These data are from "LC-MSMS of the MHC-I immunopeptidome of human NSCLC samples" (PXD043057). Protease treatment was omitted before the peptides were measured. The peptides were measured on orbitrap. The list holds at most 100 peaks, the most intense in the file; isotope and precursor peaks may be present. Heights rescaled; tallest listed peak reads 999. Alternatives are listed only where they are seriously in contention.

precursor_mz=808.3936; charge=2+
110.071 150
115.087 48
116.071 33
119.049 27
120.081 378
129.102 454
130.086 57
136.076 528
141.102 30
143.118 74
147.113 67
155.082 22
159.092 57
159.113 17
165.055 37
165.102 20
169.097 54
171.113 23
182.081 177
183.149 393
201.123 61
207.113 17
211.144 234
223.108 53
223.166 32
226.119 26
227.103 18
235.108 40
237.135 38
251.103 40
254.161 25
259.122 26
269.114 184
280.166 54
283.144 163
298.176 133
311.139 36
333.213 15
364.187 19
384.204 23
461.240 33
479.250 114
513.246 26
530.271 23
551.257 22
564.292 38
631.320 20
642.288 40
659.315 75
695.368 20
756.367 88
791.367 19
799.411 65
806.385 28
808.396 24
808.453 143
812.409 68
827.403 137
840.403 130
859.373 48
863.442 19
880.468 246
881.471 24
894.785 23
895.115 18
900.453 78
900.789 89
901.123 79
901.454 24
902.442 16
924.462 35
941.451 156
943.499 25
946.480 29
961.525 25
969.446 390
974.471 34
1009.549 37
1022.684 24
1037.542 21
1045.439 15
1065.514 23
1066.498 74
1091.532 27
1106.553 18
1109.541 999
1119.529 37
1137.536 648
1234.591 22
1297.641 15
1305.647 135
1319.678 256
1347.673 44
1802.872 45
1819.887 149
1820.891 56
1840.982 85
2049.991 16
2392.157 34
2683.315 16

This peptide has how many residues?
13 residues in total.

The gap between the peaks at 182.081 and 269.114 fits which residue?
Between the peaks lies a gap of 87.033, matching serine (S), for which the residue mass is 87.032.

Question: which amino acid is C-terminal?
Residue: tyrosine (Y).

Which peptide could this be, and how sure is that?
YFPRFEEPAPLSY
Conf.: 0.99

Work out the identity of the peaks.
120.081 (imm F), 136.076 (imm Y), 182.081 (y1+), 251.103 (y2-H2O+), 269.114 (y2+), 280.166 (int PLS-H2O), 283.144 (a2+), 298.176 (int PLS), 311.139 (b2+), 364.187 (y3-H2O+), 461.240 (y4-H2O+), 479.250 (y4+), 530.271 (int PRFE), 564.292 (b4+), 659.315 (int PRFEE), 756.367 (int PRFEEP), 808.396 (precursor++), 812.409 (a6+), 840.403 (b6+), 941.451 (a7+), 969.446 (b7+), 1066.498 (b8+), 1109.541 (a9+), 1119.529 (b9-H2O+), 1137.536 (b9+), 1234.591 (b10+), 1305.647 (y11+), 1319.678 (a11+), 1347.673 (b11+)

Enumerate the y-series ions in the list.
y1, y2, y4 and y11.

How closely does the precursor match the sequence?
The theoretical value, m/z 808.3932, yields a relative error of +0.5 ppm.

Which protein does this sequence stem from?
Tight junction protein 1 (TJP1, Q07157), residues 1128 to 1140.